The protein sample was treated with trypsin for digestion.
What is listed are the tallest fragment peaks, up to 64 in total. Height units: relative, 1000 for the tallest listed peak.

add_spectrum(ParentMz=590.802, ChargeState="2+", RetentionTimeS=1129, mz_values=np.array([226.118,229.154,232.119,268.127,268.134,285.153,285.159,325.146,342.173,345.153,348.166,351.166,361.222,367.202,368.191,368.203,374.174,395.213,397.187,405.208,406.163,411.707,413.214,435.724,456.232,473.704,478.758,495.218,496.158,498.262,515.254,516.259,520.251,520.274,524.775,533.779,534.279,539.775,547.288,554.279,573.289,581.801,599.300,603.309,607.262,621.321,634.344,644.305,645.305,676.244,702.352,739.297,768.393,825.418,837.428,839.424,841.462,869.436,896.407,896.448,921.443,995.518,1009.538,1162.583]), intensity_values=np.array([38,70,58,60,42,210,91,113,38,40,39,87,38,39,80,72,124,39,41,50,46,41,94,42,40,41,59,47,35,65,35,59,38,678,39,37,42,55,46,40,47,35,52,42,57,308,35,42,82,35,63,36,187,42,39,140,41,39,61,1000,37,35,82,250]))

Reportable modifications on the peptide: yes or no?
No, none.

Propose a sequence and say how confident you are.
NGLGAFTPFEK - 99%

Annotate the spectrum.
520.274  y4
621.321  y5
768.393  y6
839.424  y7
896.448  y8
1009.538  y9
533.779  y10^2+
285.153  b3
342.173  b4
413.214  b5
405.208  y3-H2O
603.309  y5-H2O
411.707  y7-NH3^2+
524.775  y10-H2O^2+
268.127  b3-NH3
325.146  b4-NH3
644.305  b7-NH3
581.801  precursor-H2O^2+
534.279  y10^2+ iso1

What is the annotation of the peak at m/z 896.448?
The identity of the m/z 896.448 peak is y8: the last 8 residues (GAFTPFEK), charge 1+.

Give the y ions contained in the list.
y4, y5, y6, y7, y8, y9 and y10.